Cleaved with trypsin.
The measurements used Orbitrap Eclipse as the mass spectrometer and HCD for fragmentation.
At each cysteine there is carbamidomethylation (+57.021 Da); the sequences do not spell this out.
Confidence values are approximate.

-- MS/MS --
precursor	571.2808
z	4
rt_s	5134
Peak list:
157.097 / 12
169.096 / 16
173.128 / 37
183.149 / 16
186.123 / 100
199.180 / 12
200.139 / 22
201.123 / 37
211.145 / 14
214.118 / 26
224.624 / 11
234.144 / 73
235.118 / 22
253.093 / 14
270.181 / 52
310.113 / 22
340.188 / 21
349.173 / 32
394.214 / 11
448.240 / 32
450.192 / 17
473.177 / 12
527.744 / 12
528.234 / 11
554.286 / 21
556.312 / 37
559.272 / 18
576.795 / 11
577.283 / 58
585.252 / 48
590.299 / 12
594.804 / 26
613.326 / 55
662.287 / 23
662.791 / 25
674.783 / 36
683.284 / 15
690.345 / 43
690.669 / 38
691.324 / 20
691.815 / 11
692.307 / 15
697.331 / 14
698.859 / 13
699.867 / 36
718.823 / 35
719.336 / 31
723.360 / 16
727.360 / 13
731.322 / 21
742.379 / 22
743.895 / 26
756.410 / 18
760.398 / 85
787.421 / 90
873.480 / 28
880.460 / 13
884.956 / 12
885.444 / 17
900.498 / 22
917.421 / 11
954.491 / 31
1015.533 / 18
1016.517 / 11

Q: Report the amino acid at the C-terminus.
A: Lysine (K)

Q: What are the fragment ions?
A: y2 +SK 234.144; y3 +D 349.173; y4 +V 448.240; y4²⁺ 224.624; y5 +E 577.283; y7 +PL 787.421; y7²⁺ 394.214; y8 +I 900.498; y9 +D 1015.533; y10²⁺ +H 576.795; y12²⁺ +PF 698.859; y13²⁺ +S 742.379; y15²⁺ +YI 880.460; y18³⁺ +DGH 690.345; y19³⁺ +V 723.360; b2 +NV 214.118; b12²⁺ 691.815; y5-H2O 559.272; a2 186.123; internal-DGH 310.113; internal-PLE 340.188; internal-DGHY 473.177; internal-PLEVD 554.286

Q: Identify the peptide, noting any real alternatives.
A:
  NVDGHYISPFHDIPLEVDSK | secure

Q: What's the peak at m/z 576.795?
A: m/z 576.795 is y10²⁺: the last 10 residues (HDIPLEVDSK), charge 2+.

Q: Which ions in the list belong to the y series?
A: y2, y3, y4, y5, y7, y8, y9, y10, y12, y13, y15, y18 and y19.